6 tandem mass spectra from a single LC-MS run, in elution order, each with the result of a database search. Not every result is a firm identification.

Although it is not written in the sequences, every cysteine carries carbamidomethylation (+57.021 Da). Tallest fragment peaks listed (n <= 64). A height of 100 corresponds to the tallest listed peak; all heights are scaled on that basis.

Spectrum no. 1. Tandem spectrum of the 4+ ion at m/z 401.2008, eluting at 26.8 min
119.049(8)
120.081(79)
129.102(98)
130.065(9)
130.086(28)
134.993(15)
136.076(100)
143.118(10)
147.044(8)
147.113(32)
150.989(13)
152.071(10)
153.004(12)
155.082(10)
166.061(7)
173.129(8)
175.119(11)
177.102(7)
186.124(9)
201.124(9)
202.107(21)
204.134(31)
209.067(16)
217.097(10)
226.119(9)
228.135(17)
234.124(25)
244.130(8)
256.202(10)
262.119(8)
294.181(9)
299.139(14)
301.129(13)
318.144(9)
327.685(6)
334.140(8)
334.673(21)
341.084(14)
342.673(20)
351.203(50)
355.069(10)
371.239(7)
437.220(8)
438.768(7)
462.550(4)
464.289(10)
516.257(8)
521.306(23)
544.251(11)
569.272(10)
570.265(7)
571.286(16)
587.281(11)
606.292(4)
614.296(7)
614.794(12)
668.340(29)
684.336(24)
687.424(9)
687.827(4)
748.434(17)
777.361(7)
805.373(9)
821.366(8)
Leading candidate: INFDKYHP[+15.9949]GYFGK, 70%; or INFDKYH[+15.9949]PGYFGK, 5%; or something else, 25%
These differ only in where the modification sits.
Peak labels for the first candidate:
136.076  Imm-Y
129.102  y1-H2O
120.081  Imm-F
351.203  y3
147.113  y1
204.134  y2
130.086  y1-NH3
684.336  y6
342.673  y6²⁺
228.135  b2
571.286  y5
544.251  int DKYH
186.124  y2-H2O
516.257  b8²⁺
334.140  int P[+15.9949]GY
614.296  y10²⁺
687.827  y11²⁺

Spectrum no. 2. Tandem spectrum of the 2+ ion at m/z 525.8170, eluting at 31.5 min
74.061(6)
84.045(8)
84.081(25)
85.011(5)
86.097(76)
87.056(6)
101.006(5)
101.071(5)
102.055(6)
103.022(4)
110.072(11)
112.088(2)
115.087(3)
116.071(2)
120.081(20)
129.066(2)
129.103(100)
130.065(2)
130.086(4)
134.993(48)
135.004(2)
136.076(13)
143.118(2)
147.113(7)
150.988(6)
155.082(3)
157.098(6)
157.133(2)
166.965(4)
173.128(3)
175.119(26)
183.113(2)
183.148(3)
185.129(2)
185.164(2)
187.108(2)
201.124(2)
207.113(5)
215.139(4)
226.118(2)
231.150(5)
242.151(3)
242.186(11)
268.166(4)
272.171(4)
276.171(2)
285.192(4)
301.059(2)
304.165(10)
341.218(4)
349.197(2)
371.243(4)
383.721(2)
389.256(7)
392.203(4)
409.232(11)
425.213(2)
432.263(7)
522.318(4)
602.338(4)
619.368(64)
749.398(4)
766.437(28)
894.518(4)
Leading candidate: [+43.0058]-IKFPLPHR, 85%; or something else, 15%
Peak labels:
129.103  a1
86.097  Imm-L/I
619.368  y5
766.437  y6
175.119  y1
84.081  Imm-K-NH3
120.081  Imm-F
409.232  y3
110.072  Imm-H
432.263  b3
157.098  b1
392.203  y3-NH3
285.192  b2
268.166  b2-NH3
522.318  y4
749.398  y6-NH3
602.338  y5-NH3
894.518  y7
112.088  Imm-R-NH3
276.171  int KF
383.721  y6²⁺

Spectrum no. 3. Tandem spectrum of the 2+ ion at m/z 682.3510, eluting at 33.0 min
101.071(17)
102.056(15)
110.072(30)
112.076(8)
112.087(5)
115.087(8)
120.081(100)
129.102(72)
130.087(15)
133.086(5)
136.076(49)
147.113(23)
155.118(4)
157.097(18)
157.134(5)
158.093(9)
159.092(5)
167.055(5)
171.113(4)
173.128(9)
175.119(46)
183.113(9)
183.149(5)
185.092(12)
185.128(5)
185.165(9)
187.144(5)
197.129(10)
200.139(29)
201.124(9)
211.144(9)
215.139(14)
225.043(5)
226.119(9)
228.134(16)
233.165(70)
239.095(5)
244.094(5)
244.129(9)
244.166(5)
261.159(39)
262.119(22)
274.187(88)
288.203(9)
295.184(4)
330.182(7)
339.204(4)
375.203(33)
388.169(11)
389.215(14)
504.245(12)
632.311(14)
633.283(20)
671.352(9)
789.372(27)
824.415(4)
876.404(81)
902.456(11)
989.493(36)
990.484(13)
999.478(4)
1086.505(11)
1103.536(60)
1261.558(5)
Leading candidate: LFNLSK[+27.9949]EDDVR, 90%
Peak labels:
120.081  Imm-F
274.187  y2
876.404  y7
233.165  a2
1103.536  y9
175.119  y1
261.159  b2
989.493  y8
375.203  b3
200.139  int NL-CO
789.372  y6
262.119  int FN
633.283  y5
228.134  int NL
102.056  Imm-E
389.215  y3
504.245  y4
1086.505  y9-NH3
244.129  int SK[+27.9949]
226.119  int SK[+27.9949]-H2O
158.093  y1-NH3
201.124  int LS
173.128  int LS-CO
183.113  int LS-H2O
112.087  Imm-R-NH3

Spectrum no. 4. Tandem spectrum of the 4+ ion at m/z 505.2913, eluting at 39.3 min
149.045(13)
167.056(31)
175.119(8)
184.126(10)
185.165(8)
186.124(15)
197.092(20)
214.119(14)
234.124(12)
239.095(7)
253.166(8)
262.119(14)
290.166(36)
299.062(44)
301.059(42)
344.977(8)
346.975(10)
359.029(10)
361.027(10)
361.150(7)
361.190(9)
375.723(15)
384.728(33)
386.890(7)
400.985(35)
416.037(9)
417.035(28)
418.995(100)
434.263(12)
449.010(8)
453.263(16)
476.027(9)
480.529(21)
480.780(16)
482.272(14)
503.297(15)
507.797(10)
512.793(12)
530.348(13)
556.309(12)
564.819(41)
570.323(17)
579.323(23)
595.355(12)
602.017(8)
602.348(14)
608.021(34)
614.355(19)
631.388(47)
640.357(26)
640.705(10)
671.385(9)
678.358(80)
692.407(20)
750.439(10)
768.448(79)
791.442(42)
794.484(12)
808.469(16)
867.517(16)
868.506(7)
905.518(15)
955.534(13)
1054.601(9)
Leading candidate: [+27.9949]-APIRPDIVNFVHTNLRK, 70%; or something else, 30%
Peak labels:
678.358  b6
768.448  y6
631.388  y5
791.442  b7
564.819  y9²⁺
608.021  y15³⁺
384.728  y6²⁺
579.323  int PIRPD
480.529  y16⁴⁺
197.092  b2
692.407  int PIRPDI
614.355  y10²⁺
570.323  y14³⁺
480.780  y16⁴⁺ M+1
867.517  y7
375.723  y6-H2O²⁺
482.272  int IRPD
556.309  y9-NH3²⁺
434.263  y7²⁺
507.797  y8²⁺
750.439  y6-H2O
361.190  int VNF

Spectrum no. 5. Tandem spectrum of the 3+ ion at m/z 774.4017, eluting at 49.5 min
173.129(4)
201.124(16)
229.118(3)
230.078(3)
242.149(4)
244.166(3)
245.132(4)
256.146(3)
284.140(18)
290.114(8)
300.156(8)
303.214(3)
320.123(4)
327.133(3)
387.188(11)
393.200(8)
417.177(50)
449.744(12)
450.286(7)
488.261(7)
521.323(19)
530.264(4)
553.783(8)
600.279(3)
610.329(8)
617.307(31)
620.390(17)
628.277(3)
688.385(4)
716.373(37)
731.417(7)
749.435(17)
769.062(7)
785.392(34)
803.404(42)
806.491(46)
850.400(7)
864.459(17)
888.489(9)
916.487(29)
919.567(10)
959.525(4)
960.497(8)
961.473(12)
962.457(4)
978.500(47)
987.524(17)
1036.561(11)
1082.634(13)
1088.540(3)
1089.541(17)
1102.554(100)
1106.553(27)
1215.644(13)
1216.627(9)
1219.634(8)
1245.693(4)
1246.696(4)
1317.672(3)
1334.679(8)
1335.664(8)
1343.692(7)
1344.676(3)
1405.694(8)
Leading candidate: [+27.9949]-GRVFEVSLADLQNDEVAFRK, 80%; or something else, 20%
Peak labels:
1102.554  b10
978.500  y8
803.404  b7
716.373  b6
785.392  b7-H2O
617.307  b5
916.487  b8
1106.553  y9
521.323  y4
864.459  y7
620.390  y5
1089.541  y9-NH3
749.435  y6
987.524  b9
201.124  int SL
1215.644  b11
449.744  b8-H2O²⁺
961.473  y8-NH3
387.188  int SLAD
888.489  a8
610.329  y10²⁺
393.200  b7-H2O²⁺
1334.679  y11
1405.694  y12
960.497  y8-H2O
1219.634  y10
553.783  y9²⁺
300.156  b5-H2O²⁺
488.261  b4
1343.692  b12
731.417  y6-H2O
450.286  y3
959.525  a9
173.129  int SL-CO
242.149  int LQ
230.078  int ND
600.279  b5-NH3
229.118  int EV
303.214  y2
1088.540  y9-H2O

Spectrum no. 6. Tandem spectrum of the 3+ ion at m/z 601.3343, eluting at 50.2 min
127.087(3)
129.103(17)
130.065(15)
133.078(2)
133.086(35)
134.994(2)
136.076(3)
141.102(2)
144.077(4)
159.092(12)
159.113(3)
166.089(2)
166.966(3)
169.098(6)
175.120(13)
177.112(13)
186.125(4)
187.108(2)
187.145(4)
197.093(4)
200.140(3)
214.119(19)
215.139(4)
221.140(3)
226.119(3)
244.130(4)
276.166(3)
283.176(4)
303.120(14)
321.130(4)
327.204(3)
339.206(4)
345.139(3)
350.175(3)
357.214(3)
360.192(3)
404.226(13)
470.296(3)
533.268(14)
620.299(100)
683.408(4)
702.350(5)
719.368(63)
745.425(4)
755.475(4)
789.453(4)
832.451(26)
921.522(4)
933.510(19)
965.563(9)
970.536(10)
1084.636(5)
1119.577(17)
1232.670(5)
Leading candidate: VNLDKLWTLVSEQTR, 99%
Peak labels:
620.299  y5
719.368  y6
832.451  y7
214.119  b2
933.510  y8
1119.577  y9
533.268  y4
404.226  y3
175.120  y1
159.092  Imm-W
970.536  b8
169.098  int VS-H2O
1232.670  y10
702.350  y6-NH3
186.125  a2
683.408  b6
197.093  b2-NH3
187.145  int TL-CO
215.139  int TL
244.130  int DK
470.296  int LDKL
357.214  int LDK
276.166  y2
327.204  b3
345.139  int SEQ
159.113  int VS-CO
360.192  y6²⁺
187.108  int VS

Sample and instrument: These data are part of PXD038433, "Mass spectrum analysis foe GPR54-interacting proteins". Sample: Mus musculus. The study asks how the GPCR Gpr54, activated by kisspeptin-10 (Kp-10), controls Src kinase activity in osteoclasts. Gpr54 was immunoprecipitated from RAW264.7 macrophage lysates with or without 20 minutes of Kp-10 treatment, and co-precipitated proteins, especially phosphatases, were identified by label-free mass spectrometry. Anti-Gpr54 co-IP from RAW264.7 whole-cell lysates; on-bead urea/DTT/iodoacetamide, trypsin digestion; nanoLC C18 (15 cm MagicC18) 100 min acetonitrile gradient; Q Exactive data-dependent top-10 MS/MS; Proteome Discoverer label-free search. Sample details: strain: RAW264.7; material: macrophage cell line whole-cell lysate; time: 20 minutes; extract: anti-Gpr54 immunoprecipitation, on-bead tryptic digest. The protease here was trypsin. Instrument: Q Exactive; fragmentation: HCD.